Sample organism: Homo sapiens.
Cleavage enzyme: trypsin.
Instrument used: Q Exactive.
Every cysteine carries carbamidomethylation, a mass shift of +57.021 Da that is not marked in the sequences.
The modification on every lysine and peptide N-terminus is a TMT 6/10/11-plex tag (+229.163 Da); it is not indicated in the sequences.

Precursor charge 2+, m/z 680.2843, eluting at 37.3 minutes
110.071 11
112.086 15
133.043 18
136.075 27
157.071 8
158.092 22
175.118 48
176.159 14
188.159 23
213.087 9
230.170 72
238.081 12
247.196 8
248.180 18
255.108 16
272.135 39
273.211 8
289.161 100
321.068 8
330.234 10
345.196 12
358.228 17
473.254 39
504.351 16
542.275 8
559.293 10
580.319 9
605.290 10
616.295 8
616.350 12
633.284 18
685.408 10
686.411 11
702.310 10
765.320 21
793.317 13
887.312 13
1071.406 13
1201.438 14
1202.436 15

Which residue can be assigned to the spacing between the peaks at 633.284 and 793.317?
For a gap of 160.033, the match is cysteine (C) with carbamidomethylation, with residue mass 160.031.

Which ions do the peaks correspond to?
112.086 -> R-NH3 immonium, 133.043 -> C(cam) immonium, 136.075 -> Y immonium, 158.092 -> y1-NH3+, 175.118 -> y1+, 230.170 -> whole tag, 272.135 -> y2-NH3+, 289.161 -> y2+, 321.068 -> internal-CC, 330.234 -> a1+, 358.228 -> b1+, 473.254 -> b2+, 605.290 -> a3+, 633.284 -> b3+, 765.320 -> a4+, 793.317 -> b4+, 887.312 -> y6+, 1071.406 -> b6+

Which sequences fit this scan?
QDCCYDNR - high, 99%

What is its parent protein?
2'-5'-oligoadenylate synthase-like protein (OASL, Q15646), residues 332 to 339.